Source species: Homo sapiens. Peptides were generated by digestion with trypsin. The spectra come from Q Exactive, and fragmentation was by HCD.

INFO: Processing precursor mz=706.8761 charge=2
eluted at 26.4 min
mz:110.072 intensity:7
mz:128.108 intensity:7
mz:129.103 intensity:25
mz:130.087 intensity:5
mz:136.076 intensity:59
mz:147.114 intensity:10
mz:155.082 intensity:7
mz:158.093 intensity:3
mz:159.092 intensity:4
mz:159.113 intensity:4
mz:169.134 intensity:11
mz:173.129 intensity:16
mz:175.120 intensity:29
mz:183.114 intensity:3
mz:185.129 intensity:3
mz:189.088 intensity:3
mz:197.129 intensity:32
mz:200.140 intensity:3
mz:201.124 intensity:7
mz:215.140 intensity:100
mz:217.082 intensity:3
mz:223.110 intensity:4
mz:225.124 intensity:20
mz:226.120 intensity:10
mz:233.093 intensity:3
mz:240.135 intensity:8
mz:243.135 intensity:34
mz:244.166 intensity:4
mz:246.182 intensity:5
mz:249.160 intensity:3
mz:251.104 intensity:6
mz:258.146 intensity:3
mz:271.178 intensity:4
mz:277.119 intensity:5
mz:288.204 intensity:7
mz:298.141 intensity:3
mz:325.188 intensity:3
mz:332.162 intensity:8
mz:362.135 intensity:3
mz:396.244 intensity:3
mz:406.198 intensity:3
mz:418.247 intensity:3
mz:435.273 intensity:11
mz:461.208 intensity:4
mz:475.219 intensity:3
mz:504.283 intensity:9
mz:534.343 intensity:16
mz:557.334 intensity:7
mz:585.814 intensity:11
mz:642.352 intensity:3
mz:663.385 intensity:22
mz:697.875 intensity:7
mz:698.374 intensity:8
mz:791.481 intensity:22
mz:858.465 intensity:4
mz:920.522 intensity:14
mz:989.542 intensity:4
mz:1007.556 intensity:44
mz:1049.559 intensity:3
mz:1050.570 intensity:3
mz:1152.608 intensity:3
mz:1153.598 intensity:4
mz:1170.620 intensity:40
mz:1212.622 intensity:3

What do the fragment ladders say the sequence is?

The precursor has m/z 706.8761 and charge 2+, which gives a neutral mass of 1411.738 Da.

Beginning at water plus a proton (19.018), read the y ions from the C-terminus:
y1 175.120: +156.102 = R
y2 288.204: +113.084 = L/I
y3 435.273: +147.069 = F
y4 534.343: +99.070 = V
y5 663.385: +129.042 = E
y6 791.481: +128.096 = K
y7 920.522: +129.041 = E
y8 1007.556: +87.034 = S
y9 1170.620: +163.064 = Y
From the end of the y ladder to the whole peptide (MH+): 242.12 = tentatively E + L/I, or K + N, order unknown

b series, reading in from the N-terminus, initial value a proton (1.007):
b2 243.135: +242.128 = tentatively E + L/I, or K + N, order unknown
b3 406.198: +163.063 = Y

Putting the steps together: [242.128 Da]YSEKEVFLR. This is not a full sequence. I and L are not distinguished.

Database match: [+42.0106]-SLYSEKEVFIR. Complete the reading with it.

242.128 = [+42.0106]-SL (calculated 242.127)
Peptide mass: 1411.735 Da (calculated).

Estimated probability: 85%
Peaks accounted for: imm(Y) (136.076) | y1-NH3 (158.093) | y1 (175.120) | internal-SE-CO (189.088) | a2 (215.140) | internal-SE (217.082) | internal-YS-CO (223.110) | b2-H2O (225.124) | internal-YS-H2O (233.093) | internal-EK-H2O (240.135) | b2 (243.135) | internal-YS (251.104) | internal-EK (258.146) | y2-NH3 (271.178) | y2 (288.204) | y6 2+ (396.244) | b3 (406.198) | y3-NH3 (418.247) | y3 (435.273) | b4-H2O (475.219) | y8 2+ (504.283) | y4 (534.343) | y9 2+ (585.814) | y10 2+ (642.352) | y5 (663.385) | prec-H2O 2+ (697.875) | prec-H2O 2+ iso1 (698.374) | y6 (791.481) | y7 (920.522) | y8-H2O (989.542) | y8 (1007.556) | y9-H2O (1152.608) | y9-NH3 (1153.598) | y9 (1170.620)